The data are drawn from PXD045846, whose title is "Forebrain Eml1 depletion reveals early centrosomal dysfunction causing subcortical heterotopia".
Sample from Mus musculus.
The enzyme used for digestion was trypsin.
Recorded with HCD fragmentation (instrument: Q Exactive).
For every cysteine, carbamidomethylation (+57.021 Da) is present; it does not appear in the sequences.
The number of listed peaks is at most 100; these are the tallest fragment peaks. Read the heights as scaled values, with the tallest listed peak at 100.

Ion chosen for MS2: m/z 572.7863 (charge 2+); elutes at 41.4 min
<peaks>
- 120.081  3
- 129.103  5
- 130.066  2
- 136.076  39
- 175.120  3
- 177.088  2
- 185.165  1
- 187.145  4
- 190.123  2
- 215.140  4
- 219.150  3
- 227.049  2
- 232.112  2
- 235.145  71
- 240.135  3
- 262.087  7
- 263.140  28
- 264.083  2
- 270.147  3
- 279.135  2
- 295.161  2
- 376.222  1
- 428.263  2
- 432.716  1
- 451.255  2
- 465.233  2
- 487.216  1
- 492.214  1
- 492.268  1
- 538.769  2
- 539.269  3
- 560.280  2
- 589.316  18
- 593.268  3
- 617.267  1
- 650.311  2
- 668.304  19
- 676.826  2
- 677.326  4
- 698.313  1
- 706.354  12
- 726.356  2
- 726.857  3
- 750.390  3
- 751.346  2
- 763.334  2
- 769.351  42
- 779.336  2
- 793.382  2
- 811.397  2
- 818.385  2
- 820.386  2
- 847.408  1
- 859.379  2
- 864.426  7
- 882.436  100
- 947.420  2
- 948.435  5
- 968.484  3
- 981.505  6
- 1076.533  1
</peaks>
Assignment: YVLTGRYDSA
Confidence: 0.99
Modified residues: none
Chemical formula: C51H77N13O17
Calculated monoisotopic mass: 1143.5560 Da
Precursor error: +1.8 ppm
Explained intensity: 72%
Bonds covered: 5 of 9
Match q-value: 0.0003
Source protein: Streptavidin (P22629)
Protein positions: 78-87
Taxon: Streptomyces avidinii
Measured neutral mass: 1143.558 Da
Explained peaks:
136.076,immonium Y
177.088,y(2)
187.145,int(LT-CO)
215.140,int(LT)
235.145,a(2)
263.140,b(2)
376.222,b(3)
428.263,int(LTGR)
432.716,y(8)-H2O 2+
593.268,y(5)-H2O
668.304,y(6)
751.346,y(7)-H2O
769.351,y(7)
864.426,y(8)-H2O
882.436,y(8)
968.484,b(8)
981.505,y(9)